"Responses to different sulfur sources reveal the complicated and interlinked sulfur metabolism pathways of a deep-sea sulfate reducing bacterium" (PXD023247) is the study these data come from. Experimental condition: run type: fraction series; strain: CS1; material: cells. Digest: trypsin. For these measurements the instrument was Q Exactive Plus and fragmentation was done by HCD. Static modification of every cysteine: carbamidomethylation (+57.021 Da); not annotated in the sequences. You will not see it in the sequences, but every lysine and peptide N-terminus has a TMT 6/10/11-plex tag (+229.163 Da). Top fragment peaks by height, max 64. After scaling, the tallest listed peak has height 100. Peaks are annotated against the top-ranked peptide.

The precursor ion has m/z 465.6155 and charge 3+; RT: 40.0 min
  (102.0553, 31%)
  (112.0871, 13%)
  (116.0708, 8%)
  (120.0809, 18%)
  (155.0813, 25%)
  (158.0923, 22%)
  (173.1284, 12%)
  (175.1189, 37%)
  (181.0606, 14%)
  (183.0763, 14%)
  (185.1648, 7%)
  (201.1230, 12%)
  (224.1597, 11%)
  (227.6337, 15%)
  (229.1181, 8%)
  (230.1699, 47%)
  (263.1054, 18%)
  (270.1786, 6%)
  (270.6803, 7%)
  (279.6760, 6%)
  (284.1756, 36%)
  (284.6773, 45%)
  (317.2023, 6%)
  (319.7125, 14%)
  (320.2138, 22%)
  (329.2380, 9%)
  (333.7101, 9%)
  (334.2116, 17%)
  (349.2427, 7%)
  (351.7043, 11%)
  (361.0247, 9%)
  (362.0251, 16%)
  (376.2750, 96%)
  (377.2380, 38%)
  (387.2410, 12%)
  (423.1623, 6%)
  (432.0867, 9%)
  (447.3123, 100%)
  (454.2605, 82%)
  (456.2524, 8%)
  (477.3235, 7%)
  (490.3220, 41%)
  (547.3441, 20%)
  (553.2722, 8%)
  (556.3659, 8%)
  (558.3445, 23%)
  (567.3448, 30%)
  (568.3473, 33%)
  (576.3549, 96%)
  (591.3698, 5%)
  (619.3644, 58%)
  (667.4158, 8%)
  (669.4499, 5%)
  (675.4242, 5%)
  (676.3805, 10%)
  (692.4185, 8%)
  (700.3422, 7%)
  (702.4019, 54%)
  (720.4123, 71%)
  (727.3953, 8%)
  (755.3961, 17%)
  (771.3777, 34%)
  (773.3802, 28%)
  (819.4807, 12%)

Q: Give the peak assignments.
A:
447.3123 y2
376.2750 y1
576.3549 y3
720.4123 b4
619.3644 b3
702.4019 b4-H2O
230.1699 whole tag
490.3220 b2
377.2380 b1
102.0553 imm(E)
558.3445 y3-H2O
120.0809 imm(F)
819.4807 b5
201.1230 internal TV
173.1284 internal TV-CO
224.1597 y2^2
692.4185 a4
229.1181 internal VE
349.2427 a1
279.6760 y3-H2O^2
675.4242 y4
591.3698 a3

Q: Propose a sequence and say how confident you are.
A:
* FLETVEAK: 0.99

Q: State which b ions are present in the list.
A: b1, b2, b3, b4 and b5.

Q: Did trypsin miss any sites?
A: None present.

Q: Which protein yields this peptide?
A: Alpha-1,4 glucan phosphorylase (DQK91_00720, A0A6P1ZKK9), residues 416 to 423.